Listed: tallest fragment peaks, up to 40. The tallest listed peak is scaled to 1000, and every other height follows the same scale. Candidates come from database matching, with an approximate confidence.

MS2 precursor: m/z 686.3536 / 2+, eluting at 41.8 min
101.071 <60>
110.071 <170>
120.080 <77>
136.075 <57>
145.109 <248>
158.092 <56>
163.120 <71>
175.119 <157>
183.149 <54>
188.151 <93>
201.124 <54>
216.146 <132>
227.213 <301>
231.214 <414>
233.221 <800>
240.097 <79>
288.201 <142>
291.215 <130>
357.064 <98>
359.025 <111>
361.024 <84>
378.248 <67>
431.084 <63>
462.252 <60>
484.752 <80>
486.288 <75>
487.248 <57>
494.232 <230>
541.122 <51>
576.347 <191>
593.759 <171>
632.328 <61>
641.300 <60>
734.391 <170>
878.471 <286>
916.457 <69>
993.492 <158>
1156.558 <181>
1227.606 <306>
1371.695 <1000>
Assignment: [iTRAQ4plex]-AYDFVSQEIR
Confidence: 0.99
Other candidates: n/a
Calculated monoisotopic mass: 1370.6952 Da
Error: -1.9 ppm
Share of listed intensity explained: 45%
Bonds covered: 7 of 9
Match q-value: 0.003
Precursor neutral mass: 1370.693 Da
Fragment assignments:
101.071 <60> "immonium Q"
110.071 <170> "unassigned"
120.080 <77> "immonium F"
136.075 <57> "immonium Y"
145.109 <248> "whole tag"
158.092 <56> "y1-NH3"
163.120 <71> "unassigned"
175.119 <157> "y1"
183.149 <54> "unassigned"
188.151 <93> "a1"
201.124 <54> "unassigned"
216.146 <132> "b1"
227.213 <301> "unassigned"
231.214 <414> "unassigned"
233.221 <800> "unassigned"
240.097 <79> "unassigned"
288.201 <142> "y2"
291.215 <130> "unassigned"
357.064 <98> "unassigned"
359.025 <111> "unassigned"
361.024 <84> "unassigned"
378.248 <67> "unassigned"
431.084 <63> "unassigned"
462.252 <60> "unassigned"
484.752 <80> "unassigned"
486.288 <75> "unassigned"
487.248 <57> "unassigned"
494.232 <230> "b3"
541.122 <51> "unassigned"
576.347 <191> "unassigned"
593.759 <171> "unassigned"
632.328 <61> "y5"
641.300 <60> "b4"
734.391 <170> "unassigned"
878.471 <286> "y7"
916.457 <69> "unassigned"
993.492 <158> "y8"
1156.558 <181> "y9"
1227.606 <306> "unassigned"
1371.695 <1000> "precursor"

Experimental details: Species in the dataset: Triticum aestivum and Triticum turgidum subsp. durum. Sample conditions: material: wholemeal flour (grain); extract: total extractable protein (50% 1-propanol, Tris-HCl, DTT), tryptic peptides; itraq mix: control cultivar (114, 116) and ATI-silenced line (115, 117). For digestion, trypsin was used. Tandem mass spectra were obtained on Q Exactive HF.